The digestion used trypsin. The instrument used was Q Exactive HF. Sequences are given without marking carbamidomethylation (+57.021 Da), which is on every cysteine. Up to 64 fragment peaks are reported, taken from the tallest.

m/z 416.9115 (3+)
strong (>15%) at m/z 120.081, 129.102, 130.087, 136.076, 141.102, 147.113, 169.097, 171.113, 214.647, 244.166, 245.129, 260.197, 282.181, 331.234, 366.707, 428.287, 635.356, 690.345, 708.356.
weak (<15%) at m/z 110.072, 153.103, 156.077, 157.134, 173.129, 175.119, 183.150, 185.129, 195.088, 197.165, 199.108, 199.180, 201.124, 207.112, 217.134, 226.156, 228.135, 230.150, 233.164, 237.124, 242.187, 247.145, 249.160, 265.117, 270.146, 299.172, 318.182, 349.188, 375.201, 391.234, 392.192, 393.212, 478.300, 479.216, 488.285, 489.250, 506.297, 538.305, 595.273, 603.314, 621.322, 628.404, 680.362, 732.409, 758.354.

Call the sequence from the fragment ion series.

The 3+ precursor at m/z 416.9115 corresponds to a neutral mass of 1247.713 Da.

y ladder, read from the C-terminal end, beginning with water plus a proton (19.018):
y1 147.113: +128.095 = K
y2 260.197: +113.084 = L/I
y3 331.234: +71.037 = A
y4 428.287: +97.053 = P
y6 628.404: +200.117 = a gap consistent with L/I + S, or T + V
Going from the last y ion to the whole peptide (MH+): 620.32 = an unassigned stretch

With a proton (1.007) as the starting point, the b ladder from the N-terminus reads:
b2 230.150: +229.143 = a gap consistent with K + T
b3 393.212: +163.062 = Y
b4 506.297: +113.085 = L/I
b5 621.322: +115.025 = D
b6 708.356: +87.034 = S

Given the precursor mass, the b ion at 708.356 and the y ion at 428.287 break bonds that are 113.08 apart: L/I

Putting the steps together: [229.143 Da]YLDSLPALK. This is not a full sequence. Leu and Ile weigh the same, so both are written L.

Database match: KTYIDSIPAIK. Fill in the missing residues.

The gap of 229.143 is KT, calculated 229.143.
The whole peptide comes to 1247.713 Da, against 1247.713 measured.

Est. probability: 99%
Peak labels: {"147.113": "y1 +K", "260.197": "y2 +I", "331.234": "y3 +A", "428.287": "y4 +P", "214.647": "y4(2+)", "628.404": "y6 +SI", "230.150": "b2 +KT", "393.212": "b3 +Y", "506.297": "b4 +I", "621.322": "b5 +D", "708.356": "b6 +S", "129.102": "y1-H2O", "130.087": "y1-NH3", "242.187": "y2-H2O", "375.201": "b3-H2O", "488.285": "b4-H2O", "603.314": "b5-H2O", "690.345": "b6-H2O", "478.300": "a4", "680.362": "a6", "141.102": "int(PA-CO)", "157.134": "int(AI-CO)", "169.097": "int(PA)", "173.129": "int(SI-CO)", "185.129": "int(AI)", "201.124": "int(SI)", "237.124": "int(TY-CO)", "265.117": "int(TY)", "282.181": "int(IPA)", "479.216": "int(YIDS)", "136.076": "Y immonium"}